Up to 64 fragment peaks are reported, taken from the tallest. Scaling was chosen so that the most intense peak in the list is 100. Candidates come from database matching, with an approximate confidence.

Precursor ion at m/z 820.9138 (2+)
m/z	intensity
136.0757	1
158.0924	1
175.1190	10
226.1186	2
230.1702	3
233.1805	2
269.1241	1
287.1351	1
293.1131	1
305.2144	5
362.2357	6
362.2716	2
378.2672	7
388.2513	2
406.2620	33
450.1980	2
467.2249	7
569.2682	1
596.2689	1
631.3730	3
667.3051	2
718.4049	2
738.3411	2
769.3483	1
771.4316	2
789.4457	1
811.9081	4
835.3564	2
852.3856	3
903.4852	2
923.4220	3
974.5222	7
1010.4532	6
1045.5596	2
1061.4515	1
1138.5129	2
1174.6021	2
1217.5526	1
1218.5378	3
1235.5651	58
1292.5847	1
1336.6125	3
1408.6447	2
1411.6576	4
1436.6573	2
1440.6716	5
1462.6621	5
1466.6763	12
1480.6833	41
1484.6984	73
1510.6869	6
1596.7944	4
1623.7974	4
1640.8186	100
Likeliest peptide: [TMTpro]-TPQSANAAEYER (prob. 99%)
Elemental formula: C63[13C]7H110N18[15N]2O25; Error: +0.2 ppm; Cleavages seen: 10 of 11; Source protein: Platelet endothelial cell adhesion molecule (PECAM1, A0A9F2QZG0); Protein positions: 158-169
Marked peaks:
  136.0757 imm(Y)
  158.0924 y1-NH3+
  175.1190 y1+
  287.1351 y2-NH3+
  305.2144 whole tag
  378.2672 a1+
  406.2620 b1+
  450.1980 y3-NH3+
  467.2249 y3+
  569.2682 PQSANA internal
  596.2689 y4+
  631.3730 b3+
  667.3051 y5+
  718.4049 b4+
  738.3411 y6+
  771.4316 b5-H2O+
  789.4457 b5+
  811.9081 precursor-H2O++
  835.3564 y7-NH3+
  852.3856 y7+
  903.4852 b6+
  923.4220 y8+
  974.5222 b7+
  1010.4532 y9+
  1045.5596 b8+
  1138.5129 y10+
  1174.6021 b9+
  1217.5526 y11-H2O+
  1218.5378 y11-NH3+
  1235.5651 y11+
  1640.8186 precursor+

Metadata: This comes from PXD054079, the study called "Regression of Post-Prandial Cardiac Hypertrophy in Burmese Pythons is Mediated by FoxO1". Sample species: Python bivittatus. The sample: material: heart ventricle tissue; mixed: pooled feeding timepoints (TMT multiplex). Protease: trypsin. What were the spectra measured on? Q Exactive HF-X. The software merged each recognised isotope cluster into one peak at charge 1.